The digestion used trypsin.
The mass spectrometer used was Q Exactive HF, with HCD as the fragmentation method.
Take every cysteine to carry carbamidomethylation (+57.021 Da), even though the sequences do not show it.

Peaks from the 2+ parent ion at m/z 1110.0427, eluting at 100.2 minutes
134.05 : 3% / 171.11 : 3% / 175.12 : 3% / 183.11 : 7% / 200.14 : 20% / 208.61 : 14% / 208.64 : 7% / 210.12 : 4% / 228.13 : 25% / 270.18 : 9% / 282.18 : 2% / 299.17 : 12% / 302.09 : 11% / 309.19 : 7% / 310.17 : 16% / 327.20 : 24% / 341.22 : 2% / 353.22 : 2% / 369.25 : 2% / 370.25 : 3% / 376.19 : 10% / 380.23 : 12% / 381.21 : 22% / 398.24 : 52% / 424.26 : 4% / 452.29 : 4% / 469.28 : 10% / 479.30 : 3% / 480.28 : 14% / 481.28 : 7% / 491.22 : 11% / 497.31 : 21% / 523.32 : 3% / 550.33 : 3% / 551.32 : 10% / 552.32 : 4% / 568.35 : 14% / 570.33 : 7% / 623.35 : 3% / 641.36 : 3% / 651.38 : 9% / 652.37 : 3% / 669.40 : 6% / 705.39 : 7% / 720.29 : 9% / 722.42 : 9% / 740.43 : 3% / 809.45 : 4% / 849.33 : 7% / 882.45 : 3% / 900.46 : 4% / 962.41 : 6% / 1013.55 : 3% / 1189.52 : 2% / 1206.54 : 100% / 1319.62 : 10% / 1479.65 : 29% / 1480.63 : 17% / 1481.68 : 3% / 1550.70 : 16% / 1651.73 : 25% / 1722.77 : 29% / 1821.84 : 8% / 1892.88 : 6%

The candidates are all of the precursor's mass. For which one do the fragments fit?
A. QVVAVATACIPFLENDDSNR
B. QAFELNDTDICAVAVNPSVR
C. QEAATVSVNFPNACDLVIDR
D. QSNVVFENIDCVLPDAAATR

A

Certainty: secure, 99%
Explained peaks:
175.12 y1
376.19 y3
491.22 y4
720.29 y6
849.33 y7
962.41 y8
1206.54 y10
1319.62 y11
1479.65 y12
1550.70 y13
1651.73 y14
1722.77 y15
1821.84 y16
1892.88 y17
228.13 b2
327.20 b3
398.24 b4
497.31 b5
568.35 b6
669.40 b7
740.43 b8
900.46 b9
1013.55 b10
1189.52 y10-NH3
210.12 b2-H2O
309.19 b3-H2O
310.17 b3-NH3
380.23 b4-H2O
381.21 b4-NH3
479.30 b5-H2O
480.28 b5-NH3
550.33 b6-H2O
551.32 b6-NH3
651.38 b7-H2O
652.37 b7-NH3
722.42 b8-H2O
882.45 b9-H2O
200.14 a2
171.11 internal VA
270.18 internal VVA
341.22 internal VAVA
369.25 internal VVAV